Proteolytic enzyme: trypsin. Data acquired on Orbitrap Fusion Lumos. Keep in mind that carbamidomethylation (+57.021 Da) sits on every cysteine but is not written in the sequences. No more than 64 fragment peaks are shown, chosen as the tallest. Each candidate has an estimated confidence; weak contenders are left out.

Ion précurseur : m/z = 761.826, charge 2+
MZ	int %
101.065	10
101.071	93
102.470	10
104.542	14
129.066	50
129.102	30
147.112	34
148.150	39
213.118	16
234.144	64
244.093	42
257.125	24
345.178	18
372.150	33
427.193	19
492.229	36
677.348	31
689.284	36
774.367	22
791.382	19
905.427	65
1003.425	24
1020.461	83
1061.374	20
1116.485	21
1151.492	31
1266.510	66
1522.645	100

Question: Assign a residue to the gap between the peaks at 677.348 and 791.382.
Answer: Spacing 114.034 -> asparagine (N), residue mass 114.043.

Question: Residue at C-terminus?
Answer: That is lysine (K).

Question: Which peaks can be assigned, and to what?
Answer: 1522.645 is prec+ | 101.071 is a2+ | 1020.461 is y9+ | 1266.510 is y11+ | 905.427 is y8+ | 234.144 is y2+ | 129.066 is b2+ | 244.093 is int. QD | 689.284 is y12-NH3++ | 492.229 is y4+ | 147.112 is y1+ | 372.150 is b4+ | 1151.492 is y10+ | 677.348 is y6+ | 129.102 is y1-H2O+ | 257.125 is b3+ | 1003.425 is y9-NH3+ | 774.367 is y7-NH3+ | 791.382 is y7+ | 345.178 is y3-H2O+

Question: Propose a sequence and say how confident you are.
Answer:
1) GAQDMDNNGKEESK, near certain, 99%